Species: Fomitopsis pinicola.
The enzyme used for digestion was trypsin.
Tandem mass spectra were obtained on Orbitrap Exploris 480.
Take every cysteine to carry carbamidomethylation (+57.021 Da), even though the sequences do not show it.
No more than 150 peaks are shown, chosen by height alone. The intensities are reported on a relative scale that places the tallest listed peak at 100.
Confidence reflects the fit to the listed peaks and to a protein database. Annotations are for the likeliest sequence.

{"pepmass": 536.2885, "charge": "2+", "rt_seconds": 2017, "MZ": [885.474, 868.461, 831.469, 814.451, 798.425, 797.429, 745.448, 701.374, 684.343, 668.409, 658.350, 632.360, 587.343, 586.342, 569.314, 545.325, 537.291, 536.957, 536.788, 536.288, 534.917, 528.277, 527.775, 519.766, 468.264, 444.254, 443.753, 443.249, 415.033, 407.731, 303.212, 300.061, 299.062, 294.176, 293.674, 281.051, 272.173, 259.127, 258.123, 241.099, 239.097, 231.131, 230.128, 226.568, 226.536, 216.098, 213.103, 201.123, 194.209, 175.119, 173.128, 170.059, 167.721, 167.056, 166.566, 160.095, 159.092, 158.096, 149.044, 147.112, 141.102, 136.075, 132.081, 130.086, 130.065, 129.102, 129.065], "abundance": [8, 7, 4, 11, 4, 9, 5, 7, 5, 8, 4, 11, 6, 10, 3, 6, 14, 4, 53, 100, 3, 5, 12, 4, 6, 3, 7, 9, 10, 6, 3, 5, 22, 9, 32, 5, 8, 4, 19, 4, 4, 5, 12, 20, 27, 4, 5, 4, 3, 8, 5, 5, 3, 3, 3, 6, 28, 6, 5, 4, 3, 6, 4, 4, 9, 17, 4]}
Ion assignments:
- immonium W, 159.092
- immonium W isotope, 160.095
- y1+, 175.119
- a2+, 230.128
- a2+ isotope, 231.131
- b2+, 258.123
- b2+ isotope, 259.127
- y2+, 272.173
- y5++, 293.674
- y5++ isotope, 294.176
- y7++, 407.731
- y8++, 443.249
- y8++ isotope, 443.753
- y8++ 2nd isotope, 444.254
- y4-NH3+, 468.264
- precursor-NH3++, 527.775
- precursor-NH3++ isotope, 528.277
- precursor++, 536.288
- precursor++ isotope, 536.788
- precursor++ 2nd isotope, 537.291
- y5-NH3+, 569.314
- y5+, 586.342
- y5+ isotope, 587.343
- y6-NH3+, 684.343
- y6+, 701.374
- y7-NH3+, 797.429
- y7-NH3+ isotope, 798.425
- y7+, 814.451
- y8-NH3+, 868.461
Best hit: WALDTGRPR
P(correct): 99%
Modifications: none; Elemental formula: C47H74N16O13; Monoisotopic mass: 1070.5621 Da; Explained intensity: 62%; Precursor neutral mass: 1070.562 Da; Residues the ladder does not order: T5-R7